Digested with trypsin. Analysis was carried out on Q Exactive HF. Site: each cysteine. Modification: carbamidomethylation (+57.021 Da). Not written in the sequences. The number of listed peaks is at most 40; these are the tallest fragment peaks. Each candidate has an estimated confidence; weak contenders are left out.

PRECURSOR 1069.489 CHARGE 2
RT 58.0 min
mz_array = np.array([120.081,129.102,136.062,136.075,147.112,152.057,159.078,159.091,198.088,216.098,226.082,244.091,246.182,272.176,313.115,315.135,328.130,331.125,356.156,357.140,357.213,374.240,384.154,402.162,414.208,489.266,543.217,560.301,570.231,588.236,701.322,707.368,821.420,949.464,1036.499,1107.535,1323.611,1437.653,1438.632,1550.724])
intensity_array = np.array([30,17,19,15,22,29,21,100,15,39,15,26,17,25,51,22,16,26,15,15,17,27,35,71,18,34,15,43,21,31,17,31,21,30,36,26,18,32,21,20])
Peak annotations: y1 +K 147.112 | y2 +V 246.182 | y3 +Q 374.240 | y4 +D 489.266 | y5 +A 560.301 | y6 +F 707.368 | y7 +N 821.420 | y9 +GA 949.464 | y10 +S 1036.499 | y11 +A 1107.535 | y13 +TD 1323.611 | y14 +N 1437.653 | y15 +L 1550.724 | b4 331.125 | b5 +A 402.162 | b6 +W 588.236 | b7 +L 701.322 | y1-H2O 129.102 | y3-NH3 357.213 | b4-H2O 313.115 | b5-H2O 384.154 | b6-H2O 570.231 | a2 159.078 | internal-NT-H2O 198.088 | internal-NT 216.098 | internal-DQ 244.091 | internal-WLN 414.208 | imm F 120.081 | imm W 159.091
Candidate: DASGAWLNTDASGANFADQVK
Assignment confidence: 98%
Bond coverage: 15 of 20
Protein: chitinase (FOB60_004220, A0A8X7NJ81)
Protein positions: 276-296
Organism: Candida parapsilosis
Specificity: one end was not made by the enzyme
Residues the ladder does not order: D1-G4, T9-D10, G13-A14